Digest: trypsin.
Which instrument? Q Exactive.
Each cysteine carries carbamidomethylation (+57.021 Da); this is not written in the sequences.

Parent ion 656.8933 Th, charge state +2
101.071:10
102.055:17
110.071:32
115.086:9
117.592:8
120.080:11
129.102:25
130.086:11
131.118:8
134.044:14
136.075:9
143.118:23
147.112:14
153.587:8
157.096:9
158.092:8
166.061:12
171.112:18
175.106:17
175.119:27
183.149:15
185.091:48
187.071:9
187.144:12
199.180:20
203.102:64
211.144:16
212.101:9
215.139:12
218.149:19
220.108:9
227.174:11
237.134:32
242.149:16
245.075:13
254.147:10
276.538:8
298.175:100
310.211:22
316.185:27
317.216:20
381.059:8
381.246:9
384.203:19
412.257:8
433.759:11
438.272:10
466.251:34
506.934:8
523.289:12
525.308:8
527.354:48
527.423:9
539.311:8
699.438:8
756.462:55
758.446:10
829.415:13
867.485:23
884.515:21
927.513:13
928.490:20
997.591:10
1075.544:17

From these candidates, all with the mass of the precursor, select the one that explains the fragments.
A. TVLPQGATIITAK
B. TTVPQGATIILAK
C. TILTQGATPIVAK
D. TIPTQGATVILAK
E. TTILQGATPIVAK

It's E: TTILQGATPIVAK. Matched b and y ions stand at 3 for A, 3 for B, 8 for C, 3 for D and 10 for E.

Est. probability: 0.99
Assignments: immonium Q = 101.07, y1-H2O = 129.10, y1-NH3 = 130.09, int. VA-CO = 143.12, y1 = 147.11, int. VA = 171.11, a2 = 175.11, int. PI-CO = 183.15, b2-H2O = 185.09, int. TI-CO = 187.14, int. IL-CO = 199.18, b2 = 203.10, int. PI = 211.14, int. TI = 215.14, y2 = 218.15, int. IL = 227.17, int. LQ = 242.15, b3-H2O = 298.18, int. PIV = 310.21, b3 = 316.19, y3 = 317.22, int. PIVA = 381.25, int. ILQG = 412.26, y9-H2O 2+ = 433.76, y5 = 527.35, b5-H2O = 539.31, y7 = 699.44, y8 = 756.46, y9-NH3 = 867.49, y9 = 884.52, y10 = 997.59